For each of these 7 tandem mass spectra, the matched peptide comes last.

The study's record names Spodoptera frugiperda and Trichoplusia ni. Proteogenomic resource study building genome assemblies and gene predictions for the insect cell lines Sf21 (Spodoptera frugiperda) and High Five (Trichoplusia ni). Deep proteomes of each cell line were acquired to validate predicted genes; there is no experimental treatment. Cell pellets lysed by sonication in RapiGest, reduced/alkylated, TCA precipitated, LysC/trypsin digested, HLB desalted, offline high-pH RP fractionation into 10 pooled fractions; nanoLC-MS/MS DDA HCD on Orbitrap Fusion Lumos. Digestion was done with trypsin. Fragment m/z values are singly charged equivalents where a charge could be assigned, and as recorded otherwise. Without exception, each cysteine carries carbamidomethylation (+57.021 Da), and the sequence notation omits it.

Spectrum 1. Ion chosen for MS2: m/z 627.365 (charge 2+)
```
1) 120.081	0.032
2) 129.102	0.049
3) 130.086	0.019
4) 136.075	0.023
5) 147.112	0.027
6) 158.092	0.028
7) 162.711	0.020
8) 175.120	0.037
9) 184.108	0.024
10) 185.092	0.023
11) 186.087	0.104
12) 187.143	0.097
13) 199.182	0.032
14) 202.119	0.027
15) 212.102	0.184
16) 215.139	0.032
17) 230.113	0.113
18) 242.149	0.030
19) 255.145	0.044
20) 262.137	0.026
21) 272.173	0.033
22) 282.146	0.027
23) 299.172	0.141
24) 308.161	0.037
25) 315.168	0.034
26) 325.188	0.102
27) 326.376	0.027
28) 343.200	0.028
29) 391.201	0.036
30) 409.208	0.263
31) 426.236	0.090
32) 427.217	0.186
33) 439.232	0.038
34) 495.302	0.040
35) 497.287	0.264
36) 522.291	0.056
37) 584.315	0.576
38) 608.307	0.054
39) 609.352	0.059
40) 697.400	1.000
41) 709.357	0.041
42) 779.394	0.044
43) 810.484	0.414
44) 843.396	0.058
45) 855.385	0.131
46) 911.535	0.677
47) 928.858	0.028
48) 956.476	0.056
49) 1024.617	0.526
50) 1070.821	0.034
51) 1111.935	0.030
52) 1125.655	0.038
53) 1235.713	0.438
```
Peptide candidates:
- QTLTILSPQPR (very strong)
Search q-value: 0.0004
Order taken from the database: P8-Q9
Assigned peaks: 175.12 y1+; 272.17 y2+; 497.29 y4+; 584.32 y5+; 697.40 y6+; 810.48 y7+; 911.54 y8+; 1024.62 y9+; 1125.66 y10+; 230.11 b2+; 343.20 b3+; 158.09 y1-NH3+; 255.15 y2-NH3+; 212.10 b2-H2O+; 325.19 b3-H2O+; 426.24 b4-H2O+; 427.22 b4-NH3+; 202.12 a2+; 185.09 internal SP; 187.14 internal TL-CO; 215.14 internal TL

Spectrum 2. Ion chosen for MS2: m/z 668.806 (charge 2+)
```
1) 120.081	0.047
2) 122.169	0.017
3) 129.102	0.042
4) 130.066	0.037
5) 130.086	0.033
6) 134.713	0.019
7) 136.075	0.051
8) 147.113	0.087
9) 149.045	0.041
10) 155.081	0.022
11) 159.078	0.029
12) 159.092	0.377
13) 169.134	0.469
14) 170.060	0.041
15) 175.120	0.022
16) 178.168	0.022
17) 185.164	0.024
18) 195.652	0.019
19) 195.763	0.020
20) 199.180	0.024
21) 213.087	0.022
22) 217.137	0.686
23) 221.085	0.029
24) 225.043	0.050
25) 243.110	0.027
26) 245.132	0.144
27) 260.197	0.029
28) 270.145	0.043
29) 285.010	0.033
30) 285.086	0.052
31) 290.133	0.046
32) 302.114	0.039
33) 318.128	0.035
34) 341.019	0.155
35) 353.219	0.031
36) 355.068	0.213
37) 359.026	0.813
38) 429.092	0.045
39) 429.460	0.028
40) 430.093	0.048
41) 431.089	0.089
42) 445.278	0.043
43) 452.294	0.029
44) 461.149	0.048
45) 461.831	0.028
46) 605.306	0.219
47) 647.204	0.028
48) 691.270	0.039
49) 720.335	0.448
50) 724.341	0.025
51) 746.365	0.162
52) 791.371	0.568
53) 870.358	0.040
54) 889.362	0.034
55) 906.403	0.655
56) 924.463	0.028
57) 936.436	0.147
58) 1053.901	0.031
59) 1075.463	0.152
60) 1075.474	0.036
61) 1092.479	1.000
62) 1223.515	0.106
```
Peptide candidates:
- IMWDAN(deam)CNALK (very strong)
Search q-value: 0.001
Protein: Sortilin-related receptor (LOC113495973, A0A7E5VR08)
Order taken from the database: N8-A9
Assigned peaks: 147.11 y1+; 260.20 y2+; 445.28 y4+; 605.31 y5+; 720.34 y6+; 791.37 y7+; 906.40 y8+; 1092.48 y9+; 1223.52 y10+; 245.13 b2+; 129.10 y1-H2O+; 130.09 y1-NH3+; 217.14 a2+; 290.13 internal MW-CO; 302.11 internal WD; 318.13 internal MW; 159.09 imm(W)

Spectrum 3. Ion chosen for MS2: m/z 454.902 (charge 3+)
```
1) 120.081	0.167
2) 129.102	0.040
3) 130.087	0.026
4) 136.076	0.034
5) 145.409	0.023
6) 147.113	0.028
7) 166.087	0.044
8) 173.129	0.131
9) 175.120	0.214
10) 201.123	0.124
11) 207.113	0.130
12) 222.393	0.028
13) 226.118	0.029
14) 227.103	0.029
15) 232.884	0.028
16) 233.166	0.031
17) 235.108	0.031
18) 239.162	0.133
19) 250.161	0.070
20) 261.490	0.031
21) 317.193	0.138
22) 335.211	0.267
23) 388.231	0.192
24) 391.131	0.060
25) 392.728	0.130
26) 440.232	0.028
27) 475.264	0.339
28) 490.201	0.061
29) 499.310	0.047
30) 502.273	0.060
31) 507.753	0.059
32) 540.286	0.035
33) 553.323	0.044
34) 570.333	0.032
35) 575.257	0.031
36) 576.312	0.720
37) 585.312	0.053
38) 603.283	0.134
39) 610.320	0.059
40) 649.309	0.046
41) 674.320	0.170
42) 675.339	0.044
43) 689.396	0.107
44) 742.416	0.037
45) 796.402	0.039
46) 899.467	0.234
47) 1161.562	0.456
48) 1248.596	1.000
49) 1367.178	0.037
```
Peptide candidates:
- ISFDDDVAPARR as its M+1 isotope (strong)
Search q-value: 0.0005
Order taken from the database: V7-A8, P9-R11
Assigned peaks: 175.12 y1+; 499.31 y4+; 250.16 y4++; 335.21 y6++; 392.73 y7++; 899.47 y8+; 507.75 y9++; 1161.56 y10+; 1248.60 y11+; 201.12 b2+; 553.32 y5-NH3+; 173.13 a2+; 207.11 internal SF-CO; 235.11 internal SF; 120.08 imm(F)
Apparently also in the isolation window: VM(ox)GGEIAITSAAAR, 3+, precursor 454.91. Ions: 317.19 y3+; 388.23 y4+; 475.26 y5+; 576.31 y6+; 603.28 b6+; 674.32 b7+; 689.40 y7+

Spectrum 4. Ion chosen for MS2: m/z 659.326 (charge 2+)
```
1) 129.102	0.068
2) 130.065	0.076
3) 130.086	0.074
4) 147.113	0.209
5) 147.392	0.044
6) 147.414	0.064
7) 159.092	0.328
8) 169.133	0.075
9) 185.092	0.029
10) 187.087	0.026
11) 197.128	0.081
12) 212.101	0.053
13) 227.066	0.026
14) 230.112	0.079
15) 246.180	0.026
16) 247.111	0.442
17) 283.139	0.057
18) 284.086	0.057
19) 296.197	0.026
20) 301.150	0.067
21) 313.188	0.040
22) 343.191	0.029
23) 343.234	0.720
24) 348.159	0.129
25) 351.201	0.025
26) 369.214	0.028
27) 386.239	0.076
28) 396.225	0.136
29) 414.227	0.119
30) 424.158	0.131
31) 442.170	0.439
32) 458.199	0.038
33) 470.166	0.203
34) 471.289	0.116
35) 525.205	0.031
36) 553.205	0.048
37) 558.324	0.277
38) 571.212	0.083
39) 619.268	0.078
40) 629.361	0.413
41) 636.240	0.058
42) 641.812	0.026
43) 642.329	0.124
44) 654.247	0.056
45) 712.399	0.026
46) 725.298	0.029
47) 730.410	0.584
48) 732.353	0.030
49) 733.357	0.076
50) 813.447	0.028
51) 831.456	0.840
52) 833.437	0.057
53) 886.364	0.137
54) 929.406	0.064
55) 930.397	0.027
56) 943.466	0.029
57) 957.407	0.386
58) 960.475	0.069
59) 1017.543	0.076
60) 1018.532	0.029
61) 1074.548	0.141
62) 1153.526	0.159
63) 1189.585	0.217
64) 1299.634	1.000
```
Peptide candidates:
- QN(deam)GWTTASGAPVK (very strong)
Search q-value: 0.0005
Protein: Ribonuclease H1-like (LOC113492828, A0A7E5VDC7)
Order taken from the database: G9-A10
Assigned peaks: 147.11 y1+; 246.18 y2+; 343.23 y3+; 471.29 y5+; 558.32 y6+; 629.36 y7+; 730.41 y8+; 831.46 y9+; 1017.54 y10+; 1074.55 y11+; 1189.59 y12+; 129.10 y1-H2O+; 130.09 y1-NH3+; 712.40 y8-H2O+; 813.45 y9-H2O+; 227.07 b2-NH3+; 284.09 b3-NH3+; 470.17 b4-NH3+; 571.21 b5-NH3+; 886.36 b9-H2O+; 957.41 b10-H2O+; 1153.53 b12-H2O+; 169.13 internal PV-CO; 197.13 internal PV; 159.09 imm(W)

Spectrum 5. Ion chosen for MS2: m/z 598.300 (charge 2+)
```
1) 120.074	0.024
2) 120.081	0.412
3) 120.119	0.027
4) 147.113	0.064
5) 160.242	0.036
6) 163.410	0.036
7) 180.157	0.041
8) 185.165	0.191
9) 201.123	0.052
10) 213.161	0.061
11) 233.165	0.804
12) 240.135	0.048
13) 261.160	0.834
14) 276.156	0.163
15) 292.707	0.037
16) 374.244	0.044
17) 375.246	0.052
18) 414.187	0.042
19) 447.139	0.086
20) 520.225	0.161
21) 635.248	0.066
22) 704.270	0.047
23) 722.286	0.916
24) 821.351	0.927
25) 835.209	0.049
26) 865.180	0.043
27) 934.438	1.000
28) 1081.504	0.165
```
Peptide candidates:
- LFLVSDEDEK as its M+1 isotope (very strong)
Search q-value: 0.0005
Order taken from the database: E7-D8
Assigned peaks: 147.11 y1+; 276.16 y2+; 520.23 y4+; 635.25 y5+; 722.29 y6+; 821.35 y7+; 934.44 y8+; 1081.50 y9+; 261.16 b2+; 374.24 b3+; 704.27 y6-H2O+; 233.17 a2+; 185.17 internal LV-CO; 213.16 internal LV; 447.14 internal SDED; 120.08 imm(F)

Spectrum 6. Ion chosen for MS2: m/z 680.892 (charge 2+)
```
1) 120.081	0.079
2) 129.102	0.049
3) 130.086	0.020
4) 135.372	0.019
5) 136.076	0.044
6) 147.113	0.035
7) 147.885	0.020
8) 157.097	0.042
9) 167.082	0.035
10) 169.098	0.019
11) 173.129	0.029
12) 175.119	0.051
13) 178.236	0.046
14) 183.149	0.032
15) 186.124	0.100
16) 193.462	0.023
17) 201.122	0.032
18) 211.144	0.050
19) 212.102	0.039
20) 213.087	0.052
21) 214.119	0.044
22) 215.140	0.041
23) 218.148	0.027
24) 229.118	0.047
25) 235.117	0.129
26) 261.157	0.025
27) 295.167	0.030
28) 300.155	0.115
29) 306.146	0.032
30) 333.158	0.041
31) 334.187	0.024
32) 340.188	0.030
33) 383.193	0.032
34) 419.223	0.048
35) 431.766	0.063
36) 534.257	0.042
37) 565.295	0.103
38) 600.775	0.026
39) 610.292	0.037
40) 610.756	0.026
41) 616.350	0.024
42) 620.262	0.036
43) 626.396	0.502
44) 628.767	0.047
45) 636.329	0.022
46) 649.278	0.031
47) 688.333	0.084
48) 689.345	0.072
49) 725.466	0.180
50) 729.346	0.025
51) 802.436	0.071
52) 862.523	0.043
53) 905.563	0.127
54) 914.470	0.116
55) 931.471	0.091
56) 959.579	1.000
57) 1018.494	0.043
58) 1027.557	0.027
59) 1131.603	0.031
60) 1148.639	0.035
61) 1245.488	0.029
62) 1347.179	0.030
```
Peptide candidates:
- ADLTPHVPQLIR as its M+1 isotope (very strong)
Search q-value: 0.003
Protein: EIF-2-alpha kinase activator GCN1 (LOC113504678, A0A7E5WRW0)
Order taken from the database: A1-L3, P8-I11
Assigned peaks: 175.12 y1+; 626.40 y5+; 725.47 y6+; 862.52 y7+; 431.77 y7++; 959.58 y8+; 300.16 b3+; 383.19 b4-H2O+; 201.12 internal DL-CO; 215.14 internal LT; 229.12 internal DL; 235.12 internal PH; 334.19 internal PHV

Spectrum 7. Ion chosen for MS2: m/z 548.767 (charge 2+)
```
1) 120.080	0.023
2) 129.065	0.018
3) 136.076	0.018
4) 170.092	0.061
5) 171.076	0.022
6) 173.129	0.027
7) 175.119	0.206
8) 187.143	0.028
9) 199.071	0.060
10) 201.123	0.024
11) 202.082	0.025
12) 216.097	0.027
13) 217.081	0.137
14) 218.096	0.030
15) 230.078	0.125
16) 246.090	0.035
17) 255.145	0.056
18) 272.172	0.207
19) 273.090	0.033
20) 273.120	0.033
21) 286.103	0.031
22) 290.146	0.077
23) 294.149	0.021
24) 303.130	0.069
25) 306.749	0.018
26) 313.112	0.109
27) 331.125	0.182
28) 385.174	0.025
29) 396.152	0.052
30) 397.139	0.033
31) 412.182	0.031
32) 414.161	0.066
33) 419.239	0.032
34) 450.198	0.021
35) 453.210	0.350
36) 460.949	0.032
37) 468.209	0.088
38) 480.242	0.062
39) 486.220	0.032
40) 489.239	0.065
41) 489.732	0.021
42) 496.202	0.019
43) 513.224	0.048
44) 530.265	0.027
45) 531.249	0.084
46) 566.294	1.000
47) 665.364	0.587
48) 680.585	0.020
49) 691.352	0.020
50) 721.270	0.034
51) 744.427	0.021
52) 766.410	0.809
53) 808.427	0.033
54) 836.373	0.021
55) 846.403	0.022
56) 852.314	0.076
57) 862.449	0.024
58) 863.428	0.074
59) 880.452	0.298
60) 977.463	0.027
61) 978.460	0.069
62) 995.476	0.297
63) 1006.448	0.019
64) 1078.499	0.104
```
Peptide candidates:
- TN(deam)NTVLYDR (very strong)
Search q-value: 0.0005
Protein: Adenylate kinase isoenzyme 6 homolog (LOC113501798, A0A7E5WDT5)
Order taken from the database: none
Assigned peaks: 175.12 y1+; 290.15 y2+; 453.21 y3+; 566.29 y4+; 665.36 y5+; 766.41 y6+; 880.45 y7+; 995.48 y8+; 217.08 b2+; 331.13 b3+; 273.12 y2-NH3+; 862.45 y7-H2O+; 863.43 y7-NH3+; 977.46 y8-H2O+; 978.46 y8-NH3+; 489.24 y8-H2O++; 489.73 y8-NH3++; 199.07 b2-H2O+; 313.11 b3-H2O+; 414.16 b4-H2O+; 303.13 a3+; 173.13 internal TV-CO; 201.12 internal TV; 202.08 internal N(deam)N-CO; 216.10 internal NT; 230.08 internal N(deam)N; 136.08 imm(Y)